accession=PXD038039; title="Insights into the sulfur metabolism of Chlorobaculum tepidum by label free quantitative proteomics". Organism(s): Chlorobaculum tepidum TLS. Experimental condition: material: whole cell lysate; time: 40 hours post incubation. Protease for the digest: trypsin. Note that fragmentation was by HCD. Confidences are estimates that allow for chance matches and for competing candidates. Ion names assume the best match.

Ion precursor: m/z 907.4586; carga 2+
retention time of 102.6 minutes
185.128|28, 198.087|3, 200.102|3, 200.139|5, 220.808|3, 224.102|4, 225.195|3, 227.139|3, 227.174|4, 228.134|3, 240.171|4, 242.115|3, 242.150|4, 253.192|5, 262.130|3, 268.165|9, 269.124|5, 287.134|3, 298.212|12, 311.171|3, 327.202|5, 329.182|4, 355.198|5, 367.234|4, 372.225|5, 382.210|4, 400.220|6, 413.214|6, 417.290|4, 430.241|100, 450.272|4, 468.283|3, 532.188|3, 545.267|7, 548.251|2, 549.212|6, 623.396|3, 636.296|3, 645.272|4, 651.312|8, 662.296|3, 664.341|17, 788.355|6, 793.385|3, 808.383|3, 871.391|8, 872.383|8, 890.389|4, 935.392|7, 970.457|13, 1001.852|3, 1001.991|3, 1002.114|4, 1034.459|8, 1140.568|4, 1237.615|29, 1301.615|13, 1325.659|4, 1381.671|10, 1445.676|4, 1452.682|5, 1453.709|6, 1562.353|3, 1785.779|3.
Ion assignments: y4 = 430.241, y5 = 545.267, y7 = 788.355, y8 = 935.392, y9 = 1034.459, y12 = 1301.615, y12^2 = 651.312, y14 = 1445.676, b2 = 185.128, b3 = 298.212, y4-17 = 413.214, y8-64 = 871.391, y9-64 = 970.457, y11-64 = 1140.568, y12-64 = 1237.615, y14-64 = 1381.671, GSP-18 internal = 224.102, LL internal = 227.174, GSP internal = 242.115, LAG internal = 242.150, PGI internal = 268.165, LAGS internal = 329.182, SPGI internal = 355.198, PGIV internal = 367.234
Top hit: ALLAGSPGIVM(+15.99)QDDPSAR, probability 0.99
PTMs: oxidation on M11
Bond coverage: 9 of 17
Protein match: Aspartate-semialdehyde dehydrogenase (asd, Q8KB62)
Protein positions: 264-281
Species: Chlorobaculum tepidum
Precursor neutral mass: 1812.903 Da
Order taken from the database: A1-L2, G5-S6, P7-I9, Q12-D13, P15-R18